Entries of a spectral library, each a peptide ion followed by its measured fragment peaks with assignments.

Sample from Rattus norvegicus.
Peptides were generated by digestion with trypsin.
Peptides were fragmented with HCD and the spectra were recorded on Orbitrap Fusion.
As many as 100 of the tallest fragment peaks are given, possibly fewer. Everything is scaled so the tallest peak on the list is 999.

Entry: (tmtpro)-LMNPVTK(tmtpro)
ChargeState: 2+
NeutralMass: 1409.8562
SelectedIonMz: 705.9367
mz_values: [162.1130, 175.1187, 176.1971, 181.7060, 211.2226, 223.2962, 230.1704, 233.1804, 240.4097, 248.1938, 251.2035, 261.1332, 264.9777, 276.2161, 301.5566, 304.2301, 305.2139, 322.2407, 323.2247, 336.1306, 348.2566, 374.2705, 376.1600, 377.1433, 379.3149, 388.2877, 390.3033, 405.2794, 418.2981, 419.2566, 420.2412, 442.2714, 446.2336, 446.2827, 451.3195, 468.2771, 469.1773, 469.8137, 472.3246, 481.5800, 490.3307, 492.1666, 518.3253, 524.2092, 548.3721, 549.3391, 552.3676, 557.8163, 575.4844, 590.3623, 631.4084, 633.3141, 635.3880, 663.3822, 672.4182, 674.3461, 722.2816, 748.4883, 753.4471, 760.4338, 777.1278, 859.5022, 862.5278, 964.9804, 993.5708, 1235.7936, 1250.5649, 1253.7350, 1254.7340, 1318.2281]
intensity_values: [79, 334, 67, 76, 67, 67, 492, 186, 80, 191, 100, 107, 69, 83, 253, 90, 693, 94, 311, 107, 411, 81, 91, 94, 76, 203, 475, 85, 999, 595, 235, 86, 149, 121, 515, 108, 73, 85, 88, 83, 210, 86, 315, 125, 345, 413, 523, 81, 95, 115, 94, 109, 85, 604, 353, 96, 140, 592, 93, 97, 85, 140, 90, 91, 184, 72, 105, 136, 263, 86]
assignment: [null, null, null, null, null, null, null, null, null, null, null, null, null, null, null, null, "cleaved tag", null, null, null, null, null, null, null, null, null, "a1", null, "b1", null, null, null, null, null, "y1", null, null, null, null, null, null, null, null, null, null, "b2", "y2", null, null, null, null, null, "a3", "b3", null, null, null, "y4", null, "b4", null, "b5", "y5", null, "y6", null, null, null, null, null]
P(correct): 99%

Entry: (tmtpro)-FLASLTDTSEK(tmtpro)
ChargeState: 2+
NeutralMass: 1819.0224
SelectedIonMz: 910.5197
mz_values: [120.0810, 136.0757, 138.0549, 144.0656, 149.1934, 168.0653, 173.1496, 175.1187, 176.1595, 177.9500, 178.1664, 179.1699, 186.0762, 193.0648, 204.0867, 209.0419, 212.3868, 212.3932, 213.0870, 223.1552, 230.1702, 232.1770, 233.1802, 242.1133, 248.1936, 251.2036, 263.1019, 301.5570, 304.2307, 305.2141, 323.2244, 334.2386, 339.1297, 348.2572, 355.1974, 366.1394, 373.7040, 376.2509, 388.2875, 406.2619, 408.2148, 409.2296, 424.2874, 451.2798, 451.3194, 451.3362, 452.2824, 456.8587, 537.3723, 538.3510, 565.3666, 580.3618, 589.2827, 608.4087, 627.9969, 636.4040, 662.6659, 667.3943, 695.4403, 705.4240, 723.4353, 750.4291, 765.9019, 768.4418, 818.5103, 836.5203, 883.4685, 893.5407, 901.5125, 928.4944, 936.4632, 937.5667, 970.4989, 984.5154, 1024.4907, 1034.5858, 1052.5939, 1144.2743, 1153.6383, 1167.6177, 1184.6307, 1238.6659, 1240.6683, 1255.6663, 1351.7010, 1368.7483, 1421.5292, 1496.7257, 1498.8280, 1515.8156, 1590.8619, 1641.8782, 1643.2708, 1646.8885, 1658.8938, 1659.8862, 1660.8888, 1662.8945, 1663.8973, 1664.9044]
intensity_values: [70, 59, 428, 44, 21, 122, 43, 38, 22, 23, 25, 30, 47, 27, 134, 21, 102, 355, 35, 21, 301, 62, 117, 22, 37, 23, 22, 80, 53, 365, 33, 21, 21, 23, 33, 27, 22, 36, 144, 42, 29, 25, 484, 46, 526, 42, 999, 23, 127, 24, 636, 115, 28, 40, 21, 452, 22, 196, 69, 142, 322, 36, 29, 400, 131, 104, 109, 24, 29, 22, 26, 61, 23, 141, 25, 31, 233, 22, 36, 30, 103, 23, 24, 75, 24, 59, 24, 26, 25, 29, 26, 45, 22, 32, 38, 69, 89, 37, 65, 116]
assignment: ["F immonium", null, null, null, null, null, null, null, null, null, null, null, null, null, null, null, null, null, null, null, null, null, null, null, null, null, null, null, null, "cleaved tag", null, null, null, null, null, null, null, null, null, null, null, null, "a1", null, "y1", null, "b1", null, "a2", null, "b2", "y2", null, "a3", null, "b3", null, "y3", "a4", "b4-H2O", "b4", "y4-H2O", null, "y4", "b5-H2O", "b5", "y5", null, "p-H2O++", null, null, "b6", null, "y6", null, "b7-H2O", "b7", null, "b8", null, "y8", null, "b9", "y9", "b10-H2O", "y10", null, null, null, null, null, null, null, null, null, null, null, null, null, null]
P(correct): 99%